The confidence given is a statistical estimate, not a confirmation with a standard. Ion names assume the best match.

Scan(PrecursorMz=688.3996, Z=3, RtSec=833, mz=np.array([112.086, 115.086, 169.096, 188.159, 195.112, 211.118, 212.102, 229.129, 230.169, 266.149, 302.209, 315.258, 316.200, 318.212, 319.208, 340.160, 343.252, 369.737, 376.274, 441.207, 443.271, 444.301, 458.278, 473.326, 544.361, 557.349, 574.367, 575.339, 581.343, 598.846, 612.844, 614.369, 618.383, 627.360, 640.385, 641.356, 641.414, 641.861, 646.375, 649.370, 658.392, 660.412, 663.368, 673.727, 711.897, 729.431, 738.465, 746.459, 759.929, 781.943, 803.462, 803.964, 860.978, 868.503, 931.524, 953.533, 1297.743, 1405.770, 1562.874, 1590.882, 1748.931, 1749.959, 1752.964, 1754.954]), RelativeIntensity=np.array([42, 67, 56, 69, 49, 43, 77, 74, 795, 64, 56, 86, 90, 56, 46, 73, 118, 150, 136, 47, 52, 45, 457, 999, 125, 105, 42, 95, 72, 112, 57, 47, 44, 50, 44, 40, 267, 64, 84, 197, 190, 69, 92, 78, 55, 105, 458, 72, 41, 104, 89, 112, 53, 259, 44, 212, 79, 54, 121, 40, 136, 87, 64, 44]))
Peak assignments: y1 376.274 | y2 473.326 | y3 544.361 | y4 641.414 | y5 738.465 | y5(2+) 369.737 | y13(2+) 803.462 | y14(2+) 860.978 | b1 343.252 | b2 458.278 | b3 557.349 | b4 658.392 | b5 729.431 | b6(2+) 443.271 | b9(2+) 612.844 | b10(2+) 663.368 | b11(2+) 711.897 | b13 1590.882 | b4-18 640.385 | b6-17 868.503 | a1 315.258 | a13 1562.874 | internal PA 169.096 | internal PP 195.112 | internal PN 212.102 | internal PPA 266.149 | internal PNQ 340.160 | internal PNQT 441.207 | imm. R-17 112.086 | cleaved tag 230.169 | y13(2+)+i 803.964
Assignment: [+229.1629]-LDVTARPNQTPPAPK[+229.1629], probability 99%
Mods: a TMT 6/10/11-plex tag on the N-terminus and a TMT 6/10/11-plex tag on K15 | Calculated monoisotopic mass: 2062.1941 Da | Matched intensity: 68% | Neutral mass: 2062.177 Da | Order taken from the database: P7-Q9

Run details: They suggest casein labelled with tandem mass tags (TMT) and measured in four runs, possibly as a method or standard test. Proteins were digested with trypsin. Fragmentation technique: HCD.